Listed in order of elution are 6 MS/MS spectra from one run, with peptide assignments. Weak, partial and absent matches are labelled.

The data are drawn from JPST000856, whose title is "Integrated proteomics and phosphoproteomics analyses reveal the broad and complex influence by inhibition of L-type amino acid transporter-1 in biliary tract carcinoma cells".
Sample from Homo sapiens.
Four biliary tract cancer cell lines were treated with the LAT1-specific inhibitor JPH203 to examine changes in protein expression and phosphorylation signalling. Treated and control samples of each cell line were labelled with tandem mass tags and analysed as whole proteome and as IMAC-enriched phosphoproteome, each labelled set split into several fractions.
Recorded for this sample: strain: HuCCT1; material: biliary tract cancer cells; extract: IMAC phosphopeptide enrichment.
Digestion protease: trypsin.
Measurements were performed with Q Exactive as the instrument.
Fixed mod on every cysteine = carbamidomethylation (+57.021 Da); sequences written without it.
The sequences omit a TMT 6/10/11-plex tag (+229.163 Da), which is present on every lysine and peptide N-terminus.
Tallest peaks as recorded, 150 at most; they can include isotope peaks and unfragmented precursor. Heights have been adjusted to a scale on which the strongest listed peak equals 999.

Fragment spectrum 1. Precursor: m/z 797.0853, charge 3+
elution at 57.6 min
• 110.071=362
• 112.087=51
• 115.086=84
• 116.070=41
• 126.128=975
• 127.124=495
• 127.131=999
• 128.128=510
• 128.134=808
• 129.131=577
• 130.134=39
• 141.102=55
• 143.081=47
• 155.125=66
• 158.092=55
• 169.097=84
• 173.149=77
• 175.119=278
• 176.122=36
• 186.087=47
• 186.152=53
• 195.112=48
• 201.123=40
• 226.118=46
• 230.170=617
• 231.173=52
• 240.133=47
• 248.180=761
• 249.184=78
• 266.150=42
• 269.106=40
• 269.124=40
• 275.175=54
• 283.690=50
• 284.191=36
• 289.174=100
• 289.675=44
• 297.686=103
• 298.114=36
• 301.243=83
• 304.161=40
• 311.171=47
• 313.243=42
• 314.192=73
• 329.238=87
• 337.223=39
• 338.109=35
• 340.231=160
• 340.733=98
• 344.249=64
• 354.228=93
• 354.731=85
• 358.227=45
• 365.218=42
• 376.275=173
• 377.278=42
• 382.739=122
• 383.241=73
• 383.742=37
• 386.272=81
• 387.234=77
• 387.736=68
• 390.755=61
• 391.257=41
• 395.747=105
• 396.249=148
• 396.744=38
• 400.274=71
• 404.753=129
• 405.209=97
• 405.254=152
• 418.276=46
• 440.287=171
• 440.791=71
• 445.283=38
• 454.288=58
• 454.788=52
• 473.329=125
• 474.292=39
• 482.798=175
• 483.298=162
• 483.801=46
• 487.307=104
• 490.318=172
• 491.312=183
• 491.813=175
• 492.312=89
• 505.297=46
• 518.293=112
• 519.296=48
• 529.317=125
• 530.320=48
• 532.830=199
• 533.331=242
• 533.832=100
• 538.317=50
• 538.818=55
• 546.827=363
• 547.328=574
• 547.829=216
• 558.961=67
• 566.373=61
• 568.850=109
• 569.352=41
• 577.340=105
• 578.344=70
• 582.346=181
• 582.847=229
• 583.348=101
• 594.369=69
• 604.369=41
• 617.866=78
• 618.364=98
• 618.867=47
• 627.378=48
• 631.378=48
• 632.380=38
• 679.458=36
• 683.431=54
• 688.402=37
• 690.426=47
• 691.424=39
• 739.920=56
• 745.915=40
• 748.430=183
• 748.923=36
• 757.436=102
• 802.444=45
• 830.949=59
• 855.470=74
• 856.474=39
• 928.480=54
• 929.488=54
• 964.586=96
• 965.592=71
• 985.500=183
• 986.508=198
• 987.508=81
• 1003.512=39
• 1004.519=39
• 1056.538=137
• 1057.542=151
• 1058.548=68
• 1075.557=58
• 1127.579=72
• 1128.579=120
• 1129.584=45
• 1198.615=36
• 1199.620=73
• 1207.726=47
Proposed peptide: RAHLTVGQAAAGGS[Phospho]GNLLTER isolated at M+1
Match confidence: 99%
Monoisotopic mass: 2387.2274 Da
Matched intensity: 65%
Species: Homo sapiens
Interpreted peaks: imm H (110.071), imm R-NH3 (112.087), tag reporter (126.128), tag reporter (127.124), tag reporter (127.131), tag reporter (128.128), tag reporter (128.134), tag reporter (129.131), tag reporter (130.134), y1-NH3 (158.092), y1 (175.119), y1 isotope (176.122), internal AGG (186.087), intact tag (230.170), intact tag isotope (231.173), b3-NH3++ (289.174), b3-NH3++ isotope (289.675), b3++ (297.686), y2 (304.161), b4++ (354.228), b4++ isotope (354.731), b1 (386.272), b5-H2O++ (395.747), b5-H2O++ isotope (396.249), b5++ (404.753), y3 (405.209), b5++ isotope (405.254), b2-NH3 (440.287), b6-H2O++ (445.283), b6++ (454.288), b6++ isotope (454.788), b7++ (482.798), b7++ isotope (483.298), b7++ 2nd isotope (483.801), y4 (518.293), y4 isotope (519.296), b8-NH3++ (538.317), b8-NH3++ isotope (538.818), b8++ (546.827), b8++ isotope (547.328), b8++ 2nd isotope (547.829), a3 (566.373), b3-NH3 (577.340), b3-NH3 isotope (578.344), b9++ (582.346), b9++ isotope (582.847), b9++ 2nd isotope (583.348), b3 (594.369), b10++ (617.866), b10++ isotope (618.364), b10++ 2nd isotope (618.867), y5 (631.378), y5 isotope (632.380), b4-NH3 (690.426), b4-NH3 isotope (691.424), y7 (802.444), y9-H3PO4 (928.480), y9-H3PO4 isotope (929.488), b7 (964.586), b7 isotope (965.592), y10-H3PO4 (985.500), y10-H3PO4 isotope (986.508), y10-H3PO4 2nd isotope (987.508), y11-H3PO4 (1056.538), y11-H3PO4 isotope (1057.542), y11-H3PO4 2nd isotope (1058.548), y12-H3PO4 (1127.579), y12-H3PO4 isotope (1128.579), y12-H3PO4 2nd isotope (1129.584), y13-H3PO4 (1198.615), y13-H3PO4 isotope (1199.620)

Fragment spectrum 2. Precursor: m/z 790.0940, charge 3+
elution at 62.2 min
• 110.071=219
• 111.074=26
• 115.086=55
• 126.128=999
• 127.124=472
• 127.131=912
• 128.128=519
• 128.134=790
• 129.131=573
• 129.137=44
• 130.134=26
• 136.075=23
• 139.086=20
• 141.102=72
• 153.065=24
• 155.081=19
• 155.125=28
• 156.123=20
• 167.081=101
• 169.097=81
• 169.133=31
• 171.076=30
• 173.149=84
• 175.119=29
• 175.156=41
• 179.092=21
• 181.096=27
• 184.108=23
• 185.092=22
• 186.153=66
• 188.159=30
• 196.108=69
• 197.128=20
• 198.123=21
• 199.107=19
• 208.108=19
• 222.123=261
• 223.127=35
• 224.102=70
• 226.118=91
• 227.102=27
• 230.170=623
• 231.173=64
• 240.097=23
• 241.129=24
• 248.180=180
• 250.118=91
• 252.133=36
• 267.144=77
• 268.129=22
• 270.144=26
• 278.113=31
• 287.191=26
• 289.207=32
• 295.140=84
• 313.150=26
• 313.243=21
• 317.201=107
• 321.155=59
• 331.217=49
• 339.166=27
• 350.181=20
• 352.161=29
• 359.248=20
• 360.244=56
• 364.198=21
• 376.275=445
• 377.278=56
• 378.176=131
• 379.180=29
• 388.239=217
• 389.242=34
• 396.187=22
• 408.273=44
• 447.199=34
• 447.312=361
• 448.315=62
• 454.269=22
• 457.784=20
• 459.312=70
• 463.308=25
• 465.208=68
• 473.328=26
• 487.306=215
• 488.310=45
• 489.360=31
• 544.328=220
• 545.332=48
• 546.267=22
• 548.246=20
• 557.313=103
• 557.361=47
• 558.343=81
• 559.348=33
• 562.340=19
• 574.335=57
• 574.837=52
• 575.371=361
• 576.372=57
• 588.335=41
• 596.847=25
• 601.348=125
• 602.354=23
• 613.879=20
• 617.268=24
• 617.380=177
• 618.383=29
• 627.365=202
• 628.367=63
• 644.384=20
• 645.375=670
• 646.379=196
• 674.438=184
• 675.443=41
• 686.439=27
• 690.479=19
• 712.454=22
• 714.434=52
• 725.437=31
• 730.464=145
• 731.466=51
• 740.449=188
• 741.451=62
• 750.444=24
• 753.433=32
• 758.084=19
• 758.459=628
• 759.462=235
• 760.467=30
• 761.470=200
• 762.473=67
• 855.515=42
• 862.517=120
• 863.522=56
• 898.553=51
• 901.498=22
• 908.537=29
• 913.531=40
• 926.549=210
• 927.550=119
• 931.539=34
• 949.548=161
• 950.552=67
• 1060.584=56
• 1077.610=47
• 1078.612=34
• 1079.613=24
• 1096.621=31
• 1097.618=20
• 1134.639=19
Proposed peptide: SAVGTLPATS[Phospho]PQSTSVQAK
Match confidence: 80%
Other contenders: SAVGTLPAT[Phospho]SPQSTSVQAK, probability 20%
Species: Homo sapiens
Interpreted peaks (best match): tag reporter (126.128), tag reporter (127.124), tag reporter (127.131), tag reporter (128.128), tag reporter (128.134), tag reporter (129.131), tag reporter (129.137), tag reporter (130.134), internal PA-CO (141.102), internal PA (169.097), internal PQ-CO (198.123), internal PQ (226.118), intact tag (230.170), intact tag isotope (231.173), internal PAT-H2O (252.133), internal PAT (270.144), a1 (289.207), internal PQS-H2O (295.140), internal PQS (313.150), b1 (317.201), y1-NH3 (359.248), a2 (360.244), y1 (376.275), y1 isotope (377.278), b2 (388.239), b2 isotope (389.242), y2 (447.312), y2 isotope (448.315), a3 (459.312), b3 (487.306), b3 isotope (488.310), b4 (544.328), b4 isotope (545.332), y3-H2O (557.361), y3-NH3 (558.343), y3-NH3 isotope (559.348), y3 (575.371), y3 isotope (576.372), a5 (617.380), a5 isotope (618.383), b5-H2O (627.365), b5-H2O isotope (628.367), b5 (645.375), b5 isotope (646.379), y4 (674.438), y4 isotope (675.443), a6 (730.464), a6 isotope (731.466), b6-H2O (740.449), b6-H2O isotope (741.451), b6 (758.459), b6 isotope (759.462), b6 2nd isotope (760.467), y5 (761.470), y5 isotope (762.473), b7 (855.515), y6 (862.517), y6 isotope (863.522), a8 (898.553), b8-H2O (908.537), b8 (926.549), b8 isotope (927.550), y7-H2O (931.539), y7 (949.548), y7 isotope (950.552), y8-NH3 (1060.584), y8 (1077.610), y8 isotope (1078.612), y8 2nd isotope (1079.613), b10-H3PO4 (1096.621), b10-H3PO4 isotope (1097.618)

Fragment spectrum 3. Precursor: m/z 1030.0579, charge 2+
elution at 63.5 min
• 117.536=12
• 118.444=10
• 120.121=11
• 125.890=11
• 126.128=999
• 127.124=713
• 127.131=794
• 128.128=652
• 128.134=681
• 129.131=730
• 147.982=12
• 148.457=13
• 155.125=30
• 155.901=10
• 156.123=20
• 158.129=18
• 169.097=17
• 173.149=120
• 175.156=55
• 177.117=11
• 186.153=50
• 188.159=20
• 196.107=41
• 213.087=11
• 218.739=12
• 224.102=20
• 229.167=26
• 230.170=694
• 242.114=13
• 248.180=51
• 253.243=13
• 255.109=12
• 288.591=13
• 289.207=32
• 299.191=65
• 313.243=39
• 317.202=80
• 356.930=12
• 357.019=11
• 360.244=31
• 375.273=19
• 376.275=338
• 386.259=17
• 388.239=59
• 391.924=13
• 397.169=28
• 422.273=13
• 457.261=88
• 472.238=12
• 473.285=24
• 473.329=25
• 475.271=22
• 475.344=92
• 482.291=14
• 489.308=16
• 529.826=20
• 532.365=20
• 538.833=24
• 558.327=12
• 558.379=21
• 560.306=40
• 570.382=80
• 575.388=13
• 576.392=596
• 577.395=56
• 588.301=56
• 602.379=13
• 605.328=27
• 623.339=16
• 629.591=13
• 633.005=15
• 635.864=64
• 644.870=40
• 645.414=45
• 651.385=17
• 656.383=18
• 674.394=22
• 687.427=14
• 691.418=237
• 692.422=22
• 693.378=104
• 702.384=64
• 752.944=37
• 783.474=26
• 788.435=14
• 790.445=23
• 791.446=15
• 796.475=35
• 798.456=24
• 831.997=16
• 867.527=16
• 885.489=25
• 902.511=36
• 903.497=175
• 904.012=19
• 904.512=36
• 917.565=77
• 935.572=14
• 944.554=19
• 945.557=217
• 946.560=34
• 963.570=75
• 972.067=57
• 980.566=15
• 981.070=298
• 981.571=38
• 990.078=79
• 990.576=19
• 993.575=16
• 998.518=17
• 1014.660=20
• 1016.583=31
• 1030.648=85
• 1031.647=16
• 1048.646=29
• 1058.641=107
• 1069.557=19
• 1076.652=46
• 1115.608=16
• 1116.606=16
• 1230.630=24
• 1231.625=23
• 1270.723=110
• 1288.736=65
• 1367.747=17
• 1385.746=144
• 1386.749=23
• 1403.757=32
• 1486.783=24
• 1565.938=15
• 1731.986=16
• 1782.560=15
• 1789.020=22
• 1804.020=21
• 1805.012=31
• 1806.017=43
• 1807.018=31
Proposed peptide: SASMKLPDN[Deamidated]T[Phospho]VK
Match confidence: 90%
Monoisotopic mass: 2058.1041 Da
Matched intensity: 69%
Species: Homo sapiens
Interpreted peaks: tag reporter (126.128), tag reporter (127.124), tag reporter (127.131), tag reporter (128.128), tag reporter (128.134), tag reporter (129.131), intact tag (230.170), a1 (289.207), b1 (317.202), a2 (360.244), y1 (376.275), b2 (388.239), b3-H2O (457.261), b3 (475.271), y2 (475.344), b6-H2O++ (529.826), b6++ (538.833), y3-H3PO4 (558.379), b4-H2O (588.301), b8-H2O++ (635.864), b8++ (644.870), b9-H2O++ (693.378), b9++ (702.384), y5-H3PO4 (788.435), y6-H3PO4 (885.489), a5 (935.572), b5-H2O (945.557), b5-H2O isotope (946.560), b5 (963.570), parent-H3PO4++ (981.070), parent-H3PO4++ isotope (981.571), b6-H2O (1058.641), b6 (1076.652), b8-H2O (1270.723), b8 (1288.736), b9-H2O (1385.746), b9-H2O isotope (1386.749), b9 (1403.757)

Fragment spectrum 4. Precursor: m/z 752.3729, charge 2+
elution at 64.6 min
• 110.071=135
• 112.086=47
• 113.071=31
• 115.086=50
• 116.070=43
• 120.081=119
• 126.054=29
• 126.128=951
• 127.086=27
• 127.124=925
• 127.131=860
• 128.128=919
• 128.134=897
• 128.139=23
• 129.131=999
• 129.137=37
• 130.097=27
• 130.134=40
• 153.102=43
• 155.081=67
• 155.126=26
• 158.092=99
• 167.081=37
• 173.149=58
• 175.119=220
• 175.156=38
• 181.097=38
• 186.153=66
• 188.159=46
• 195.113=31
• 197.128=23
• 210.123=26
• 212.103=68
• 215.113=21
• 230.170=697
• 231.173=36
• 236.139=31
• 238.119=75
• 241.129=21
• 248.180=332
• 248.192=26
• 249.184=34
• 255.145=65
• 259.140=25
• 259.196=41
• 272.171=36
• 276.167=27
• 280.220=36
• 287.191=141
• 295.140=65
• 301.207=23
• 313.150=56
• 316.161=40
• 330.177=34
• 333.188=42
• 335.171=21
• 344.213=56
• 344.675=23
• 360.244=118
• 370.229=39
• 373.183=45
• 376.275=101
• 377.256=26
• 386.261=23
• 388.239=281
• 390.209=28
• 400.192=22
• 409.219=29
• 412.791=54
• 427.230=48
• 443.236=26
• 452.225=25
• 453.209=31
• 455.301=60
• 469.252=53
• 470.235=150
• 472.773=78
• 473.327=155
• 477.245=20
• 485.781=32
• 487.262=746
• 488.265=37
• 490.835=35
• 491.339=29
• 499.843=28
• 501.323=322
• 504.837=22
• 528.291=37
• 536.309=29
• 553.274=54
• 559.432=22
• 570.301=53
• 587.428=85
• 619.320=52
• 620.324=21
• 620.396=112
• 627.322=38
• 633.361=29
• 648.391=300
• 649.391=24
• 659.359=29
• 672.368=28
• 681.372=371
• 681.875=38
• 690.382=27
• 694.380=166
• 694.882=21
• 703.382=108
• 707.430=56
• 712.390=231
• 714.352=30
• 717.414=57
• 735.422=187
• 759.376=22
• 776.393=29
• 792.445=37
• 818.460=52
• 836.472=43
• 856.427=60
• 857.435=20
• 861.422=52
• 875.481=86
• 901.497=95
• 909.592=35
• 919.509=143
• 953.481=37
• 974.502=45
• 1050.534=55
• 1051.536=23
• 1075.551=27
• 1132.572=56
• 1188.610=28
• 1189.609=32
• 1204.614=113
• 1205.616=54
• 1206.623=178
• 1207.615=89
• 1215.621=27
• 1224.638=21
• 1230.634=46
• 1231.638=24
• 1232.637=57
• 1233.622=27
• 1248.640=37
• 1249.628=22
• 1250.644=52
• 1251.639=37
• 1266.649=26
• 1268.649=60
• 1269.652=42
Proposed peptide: GTLFSTT[Phospho]PGGTR
Match confidence: 99%
Monoisotopic mass: 1502.7333 Da
Matched intensity: 67%
Interpreted peaks: imm R-NH3 (112.086), imm F (120.081), tag reporter (126.128), internal PG-CO (127.086), tag reporter (127.124), tag reporter (127.131), tag reporter (128.128), tag reporter (128.134), tag reporter (128.139), tag reporter (129.131), tag reporter (129.137), tag reporter (130.134), internal PG (155.081), y1-NH3 (158.092), y1 (175.119), internal PGG (212.103), intact tag (230.170), intact tag isotope (231.173), y2-NH3 (259.140), a1 (259.196), y2 (276.167), b1 (287.191), internal PGGT (313.150), y3-NH3 (316.161), y3 (333.188), a2 (360.244), b2-H2O (370.229), y4-NH3 (373.183), b2 (388.239), y4 (390.209), y5-H2O (469.252), y5-NH3 (470.235), a3 (473.327), y5 (487.262), y5 isotope (488.265), b3 (501.323), y6-H3PO4 (570.301), a4 (620.396), b4 (648.391), b4 isotope (649.391), parent-H3PO4++ (703.382), a5 (707.430), b5-H2O (717.414), b5 (735.422), b6-H2O (818.460), b6 (836.472), b7-H3PO4 (919.509)

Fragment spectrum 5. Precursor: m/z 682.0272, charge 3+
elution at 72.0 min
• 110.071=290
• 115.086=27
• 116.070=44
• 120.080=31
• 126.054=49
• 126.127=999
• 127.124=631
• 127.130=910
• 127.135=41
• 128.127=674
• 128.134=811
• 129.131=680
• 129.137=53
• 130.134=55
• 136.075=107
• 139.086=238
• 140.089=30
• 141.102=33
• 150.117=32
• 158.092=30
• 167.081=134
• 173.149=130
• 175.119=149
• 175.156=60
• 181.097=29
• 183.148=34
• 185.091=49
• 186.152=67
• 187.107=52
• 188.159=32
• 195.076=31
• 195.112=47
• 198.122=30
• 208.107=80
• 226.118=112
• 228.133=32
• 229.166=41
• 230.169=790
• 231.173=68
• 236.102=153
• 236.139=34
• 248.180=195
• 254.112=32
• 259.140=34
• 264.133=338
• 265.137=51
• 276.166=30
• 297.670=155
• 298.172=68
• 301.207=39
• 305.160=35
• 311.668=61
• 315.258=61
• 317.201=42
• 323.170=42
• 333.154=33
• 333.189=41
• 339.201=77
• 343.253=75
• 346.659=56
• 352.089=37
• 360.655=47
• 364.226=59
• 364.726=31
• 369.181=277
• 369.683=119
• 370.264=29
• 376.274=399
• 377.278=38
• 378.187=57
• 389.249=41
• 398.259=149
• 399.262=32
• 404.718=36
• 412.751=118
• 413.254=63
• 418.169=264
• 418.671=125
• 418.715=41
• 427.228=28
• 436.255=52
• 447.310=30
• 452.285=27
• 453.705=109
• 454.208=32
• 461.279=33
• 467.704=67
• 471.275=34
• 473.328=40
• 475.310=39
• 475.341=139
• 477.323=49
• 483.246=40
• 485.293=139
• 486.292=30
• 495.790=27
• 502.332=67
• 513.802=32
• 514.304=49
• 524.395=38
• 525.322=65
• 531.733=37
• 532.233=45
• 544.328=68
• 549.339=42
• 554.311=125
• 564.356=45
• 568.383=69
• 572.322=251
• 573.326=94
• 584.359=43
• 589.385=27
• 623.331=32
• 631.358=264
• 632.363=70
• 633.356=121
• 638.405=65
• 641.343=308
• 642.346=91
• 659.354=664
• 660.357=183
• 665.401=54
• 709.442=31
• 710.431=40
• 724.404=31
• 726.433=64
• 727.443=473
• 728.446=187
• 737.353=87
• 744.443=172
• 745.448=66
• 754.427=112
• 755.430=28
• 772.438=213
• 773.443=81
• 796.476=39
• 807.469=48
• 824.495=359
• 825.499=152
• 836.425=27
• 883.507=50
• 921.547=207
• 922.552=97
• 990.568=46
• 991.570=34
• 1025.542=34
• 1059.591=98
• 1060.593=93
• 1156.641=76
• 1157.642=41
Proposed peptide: PASSSLPSS[Phospho]PPPQLLTR
Match confidence: 85%
Other contenders: PASSSLPS[Phospho]SPPPQLLTR, probability 15%
Monoisotopic mass: 2043.0605 Da
Matched intensity: 63%
Species: Homo sapiens
Interpreted peaks (best match): tag reporter (126.127), tag reporter (127.124), tag reporter (127.130), tag reporter (127.135), tag reporter (128.127), tag reporter (128.134), tag reporter (129.131), tag reporter (129.137), tag reporter (130.134), y1-NH3 (158.092), y1 (175.119), intact tag (230.169), intact tag isotope (231.173), y2-NH3 (259.140), y2 (276.166), internal PPQ (323.170), internal PQL (339.201), internal PSS[Phospho] (352.089), y6++ (364.226), y6++ isotope (364.726), a2 (370.264), y3 (389.249), b2 (398.259), b2 isotope (399.262), y7++ (412.751), y7++ isotope (413.254), internal PPQL (436.255), internal PQLL (452.285), y8++ (461.279), b3 (485.293), b3 isotope (486.292), y9-H3PO4++ (495.790), y4 (502.332), a4 (544.328), internal PPQLL (549.339), b4-H2O (554.311), b4 (572.322), b4 isotope (573.326), a5 (631.358), a5 isotope (632.363), b5-H2O (641.343), b5-H2O isotope (642.346), b5 (659.354), b5 isotope (660.357), y6 (727.443), y6 isotope (728.446), a6 (744.443), a6 isotope (745.448), b6-H2O (754.427), b6-H2O isotope (755.430), b6 (772.438), b6 isotope (773.443), y7-NH3 (807.469), y7 (824.495), y7 isotope (825.499), y8 (921.547), y8 isotope (922.552), y9-H3PO4 (990.568), y9-H3PO4 isotope (991.570), b9-H3PO4 (1025.542)

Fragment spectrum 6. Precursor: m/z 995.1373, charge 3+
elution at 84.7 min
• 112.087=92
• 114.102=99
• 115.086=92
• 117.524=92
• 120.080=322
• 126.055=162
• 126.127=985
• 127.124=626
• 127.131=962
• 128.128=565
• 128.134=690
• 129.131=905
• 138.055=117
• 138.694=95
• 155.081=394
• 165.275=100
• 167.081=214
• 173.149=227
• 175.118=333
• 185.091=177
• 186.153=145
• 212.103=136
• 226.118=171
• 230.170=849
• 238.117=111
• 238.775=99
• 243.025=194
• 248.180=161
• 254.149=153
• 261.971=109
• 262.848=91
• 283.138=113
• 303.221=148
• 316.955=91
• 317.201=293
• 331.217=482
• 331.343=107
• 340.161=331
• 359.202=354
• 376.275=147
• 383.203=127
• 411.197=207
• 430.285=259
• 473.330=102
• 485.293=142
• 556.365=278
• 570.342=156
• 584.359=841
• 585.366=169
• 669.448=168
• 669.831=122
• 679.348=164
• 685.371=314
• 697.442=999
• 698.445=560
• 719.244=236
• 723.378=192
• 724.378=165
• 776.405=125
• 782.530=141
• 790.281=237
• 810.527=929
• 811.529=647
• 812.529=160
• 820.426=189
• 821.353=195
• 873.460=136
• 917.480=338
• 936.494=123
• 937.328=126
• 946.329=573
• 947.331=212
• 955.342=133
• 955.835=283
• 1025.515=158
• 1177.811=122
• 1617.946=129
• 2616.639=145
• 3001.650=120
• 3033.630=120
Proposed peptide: TPGVLLPGAGGAAGFGM[Oxidation]TS[Phospho]PPPPTS[Phospho]PSR isolated at M+1
Match confidence: 70%
Other contenders: TPGVLLPGAGGAAGFGM[Oxidation]T[Phospho]SPPPPTS[Phospho]PSR isolated at M+1, probability 10%; TPGVLLPGAGGAAGFGM[Oxidation]TS[Phospho]PPPPT[Phospho]SPSR isolated at M+1, probability 5%
Interpreted peaks (best match): imm R-NH3 (112.087), imm F (120.080), tag reporter (126.127), tag reporter (127.124), tag reporter (127.131), tag reporter (128.128), tag reporter (128.134), tag reporter (129.131), y1 (175.118), internal PGA (226.118), intact tag (230.170), internal PGV (254.149), internal PGAG (283.138), a1 (303.221), b1 (331.217), internal PGAGG (340.161), y3 (359.202), internal PGAGGA (411.197), b3 (485.293), a4 (556.365), b4 (584.359), b4 isotope (585.366), a5 (669.448), b5 (697.442), b5 isotope (698.445), y7-H3PO4 (723.378), y7-H3PO4 isotope (724.378), a6 (782.530), b6 (810.527), b6 isotope (811.529), b6 2nd isotope (812.529), y8-H3PO4 (820.426), y7 (821.353), y9-H3PO4 (917.480)